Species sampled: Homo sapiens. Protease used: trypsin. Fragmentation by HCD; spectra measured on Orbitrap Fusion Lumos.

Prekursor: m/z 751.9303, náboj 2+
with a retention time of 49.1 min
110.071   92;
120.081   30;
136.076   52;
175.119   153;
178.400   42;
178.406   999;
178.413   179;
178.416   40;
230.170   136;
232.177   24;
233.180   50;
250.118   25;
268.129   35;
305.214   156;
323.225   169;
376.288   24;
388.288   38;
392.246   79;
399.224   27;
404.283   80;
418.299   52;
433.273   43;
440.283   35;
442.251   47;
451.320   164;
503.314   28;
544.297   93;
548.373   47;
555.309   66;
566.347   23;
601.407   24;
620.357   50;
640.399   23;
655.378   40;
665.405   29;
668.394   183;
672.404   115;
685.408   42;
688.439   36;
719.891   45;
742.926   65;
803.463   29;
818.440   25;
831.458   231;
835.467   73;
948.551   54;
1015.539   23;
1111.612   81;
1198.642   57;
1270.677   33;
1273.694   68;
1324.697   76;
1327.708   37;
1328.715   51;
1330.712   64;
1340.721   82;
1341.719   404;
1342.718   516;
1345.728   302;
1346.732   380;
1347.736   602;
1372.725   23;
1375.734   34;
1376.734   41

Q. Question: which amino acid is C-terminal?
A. Arginine (R)

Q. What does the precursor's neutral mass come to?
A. Computed: 1501.846 Da. Method: (m/z − 1.00728) × 2.

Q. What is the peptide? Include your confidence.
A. (tmtpro)-SYLYPSTLVR
Reliability: 0.99

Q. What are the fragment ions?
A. 831.46 (b4), 668.39 (b3), 305.21 (whole tag), 175.12 (y1), 672.40 (y6), 1111.61 (y9), 392.25 (b1), 835.47 (y7), 555.31 (b2), 742.93 (parent-H2O(2+)), 948.55 (y8), 136.08 (immonium Y), 655.38 (y6-NH3), 803.46 (a4), 818.44 (y7-NH3), 1015.54 (b6), 640.40 (a3)

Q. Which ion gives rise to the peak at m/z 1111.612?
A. The signal at m/z 1111.612 corresponds to y9, namely the last 9 residues (YLYPSTLVR), charge 1+.